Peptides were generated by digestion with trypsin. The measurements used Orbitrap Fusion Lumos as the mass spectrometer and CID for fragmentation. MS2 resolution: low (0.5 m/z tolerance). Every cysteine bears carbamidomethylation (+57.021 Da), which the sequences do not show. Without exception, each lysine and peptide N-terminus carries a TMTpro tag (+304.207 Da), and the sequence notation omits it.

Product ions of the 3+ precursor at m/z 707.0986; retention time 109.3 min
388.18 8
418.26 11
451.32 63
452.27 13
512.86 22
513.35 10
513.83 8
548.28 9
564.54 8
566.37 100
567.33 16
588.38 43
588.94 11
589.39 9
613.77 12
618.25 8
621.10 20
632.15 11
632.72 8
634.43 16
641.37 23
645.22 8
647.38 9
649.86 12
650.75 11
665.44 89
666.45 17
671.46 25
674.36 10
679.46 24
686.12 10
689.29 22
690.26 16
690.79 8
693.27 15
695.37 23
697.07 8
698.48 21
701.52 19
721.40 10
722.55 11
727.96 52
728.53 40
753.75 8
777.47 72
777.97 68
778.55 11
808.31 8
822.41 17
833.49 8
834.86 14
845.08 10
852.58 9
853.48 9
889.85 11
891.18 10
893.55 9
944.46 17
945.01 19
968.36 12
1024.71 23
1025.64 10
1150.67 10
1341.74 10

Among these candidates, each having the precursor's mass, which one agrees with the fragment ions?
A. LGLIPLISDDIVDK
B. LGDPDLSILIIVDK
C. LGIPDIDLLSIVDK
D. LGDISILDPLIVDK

Answer: A
Compare the matched b and y ions: 11 for A, 7 for B, 7 for C and 7 for D.

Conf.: 99%
Assigned peaks: 418.26 -> b1 | 451.32 -> y1 | 452.27 -> y1 iso1 | 512.86 -> b7 2+ | 548.28 -> y7 2+ or y2-H2O | 566.37 -> y2 | 567.33 -> y2 iso1 | 588.38 -> b3 | 647.38 -> y3-H2O | 665.44 -> y3 | 666.45 -> y3 iso1 | 671.46 -> b10 2+ | 701.52 -> b4 | 727.96 -> b11 2+ | 777.47 -> b12 2+ | 778.55 -> y4 | 893.55 -> y5 | 1024.71 -> b7 | 1025.64 -> b7 iso1 | 1341.74 -> b10